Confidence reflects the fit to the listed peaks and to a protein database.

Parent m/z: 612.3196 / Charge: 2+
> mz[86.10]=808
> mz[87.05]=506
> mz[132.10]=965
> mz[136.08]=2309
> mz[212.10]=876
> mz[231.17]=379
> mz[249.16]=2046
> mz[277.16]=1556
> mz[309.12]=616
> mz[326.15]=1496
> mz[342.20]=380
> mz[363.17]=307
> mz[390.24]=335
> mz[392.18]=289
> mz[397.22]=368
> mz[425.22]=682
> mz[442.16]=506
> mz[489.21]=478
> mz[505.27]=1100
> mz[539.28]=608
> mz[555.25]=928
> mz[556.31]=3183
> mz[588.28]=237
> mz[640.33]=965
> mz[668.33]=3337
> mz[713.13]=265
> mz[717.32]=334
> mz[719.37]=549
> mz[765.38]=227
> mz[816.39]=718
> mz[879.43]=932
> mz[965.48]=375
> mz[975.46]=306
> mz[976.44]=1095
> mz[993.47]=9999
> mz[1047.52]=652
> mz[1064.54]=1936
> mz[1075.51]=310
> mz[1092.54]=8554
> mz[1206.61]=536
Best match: YLLDYPNNVL, 99%
Elemental formula: C58H86N12O17
Monoisotopic mass: 1222.6234 Da
Precursor error: +1.0 ppm
Share of listed intensity explained: 91%
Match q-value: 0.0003
From protein: Ankyrin repeat and KH domain-containing protein 1 (ANKHD1, Q8IWZ3)
Residues: 686-695
Neutral mass: 1222.625 Da
Peak labels: y1 = 132.10, y2 = 231.17, y5 = 556.31, y6 = 719.37, b2 = 277.16, b3 = 390.24, b4 = 505.27, b5 = 668.33, b6 = 765.38, b7 = 879.43, b8 = 993.47, b9 = 1092.54, y5-NH3 = 539.28, y7-H2O = 816.39, b8-H2O = 975.46, b8-NH3 = 976.44, b9-NH3 = 1075.51, a2 = 249.16, a5 = 640.33, a8 = 965.48, a9 = 1064.54, internal-PN = 212.10, internal-PNN = 326.15, internal-LLD = 342.20, internal-LDY = 392.18, internal-PNNV = 425.22, internal-YPNN = 489.21, imm. L/I = 86.10, imm. N = 87.05, imm. Y = 136.08

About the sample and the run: Taxonomy: Homo sapiens. Sample details: run type: fraction series; strain: SK-N-MC expressing HLA-A*02:01; material: cells; health: Ewing sarcoma; treatment: untreated; extract: HLA class I peptides (bb7.2 immunoprecipitation); fraction: 10. Data were acquired on peptides that had not been treated with a protease. Acquired on Orbitrap Fusion.